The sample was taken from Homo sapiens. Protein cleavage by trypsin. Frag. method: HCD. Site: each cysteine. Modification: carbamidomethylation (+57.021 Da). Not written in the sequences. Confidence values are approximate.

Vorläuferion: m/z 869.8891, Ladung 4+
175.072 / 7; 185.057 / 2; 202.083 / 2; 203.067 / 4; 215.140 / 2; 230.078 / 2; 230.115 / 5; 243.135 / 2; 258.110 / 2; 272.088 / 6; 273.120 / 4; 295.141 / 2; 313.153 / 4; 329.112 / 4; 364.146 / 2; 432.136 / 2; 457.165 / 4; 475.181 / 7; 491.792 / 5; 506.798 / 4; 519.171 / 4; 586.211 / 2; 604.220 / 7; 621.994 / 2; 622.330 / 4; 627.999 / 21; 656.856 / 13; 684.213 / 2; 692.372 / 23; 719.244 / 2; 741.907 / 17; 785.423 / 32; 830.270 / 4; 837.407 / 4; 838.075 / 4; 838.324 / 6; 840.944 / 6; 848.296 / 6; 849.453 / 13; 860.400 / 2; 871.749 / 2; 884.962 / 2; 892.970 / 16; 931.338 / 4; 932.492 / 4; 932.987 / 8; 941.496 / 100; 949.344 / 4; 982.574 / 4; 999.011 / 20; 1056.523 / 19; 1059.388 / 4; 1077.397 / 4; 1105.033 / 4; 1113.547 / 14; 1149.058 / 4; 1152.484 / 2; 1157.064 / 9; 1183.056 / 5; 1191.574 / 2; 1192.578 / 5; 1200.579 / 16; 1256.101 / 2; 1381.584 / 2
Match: DSSGQEDETQSSNDDPSQSVASQDAQEIIRPR
Chance of being right: 0.99
Modified residues: none | Molecular formula: C136H218N44O63 | Mass error: +1.9 ppm | Intensity explained: 88% | Cleavages seen: 19 of 31 | Observed mass: 3475.527 Da | Stretches of unproven order: D1-S2, S3-Q5, S22-D24, A25-R32
What each peak is: 175.072 [a2] | 185.057 [b2-H2O] | 202.083 [int. SN] | 203.067 [b2] | 215.140 [int. EI-CO] | 230.078 [int. ND] | 230.115 [int. TQ] | 243.135 [int. EI] | 258.110 [int. QE] | 272.088 [b3-H2O] | 273.120 [int. SGQ] | 295.141 [int. PSQ-H2O] | 313.153 [int. PSQ] | 329.112 [b4-H2O] | 432.136 [int. SNDD] | 457.165 [b5-H2O] | 475.181 [b5] | 491.792 [y8++] | 586.211 [b6-H2O] | 604.220 [b6] | 627.999 [y17+++] | 656.856 [y11++] | 692.372 [y12++] | 719.244 [b7] | 741.907 [y13++] | 785.423 [y14++] | 840.944 [y15-NH3++] | 848.296 [b8] | 849.453 [y15++] | 892.970 [y16++] | 931.338 [b9-H2O] | 932.492 [y17-H2O++] | 932.987 [y17-NH3++] | 941.496 [y17++] | 949.344 [b9] | 982.574 [y8] | 999.011 [y18++] | 1056.523 [y19++] | 1059.388 [b10-H2O] | 1077.397 [b10] | 1105.033 [y20-NH3++] | 1113.547 [y20++] | 1157.064 [y21++] | 1191.574 [y22-H2O++] | 1200.579 [y22++] | 1256.101 [y23-NH3++]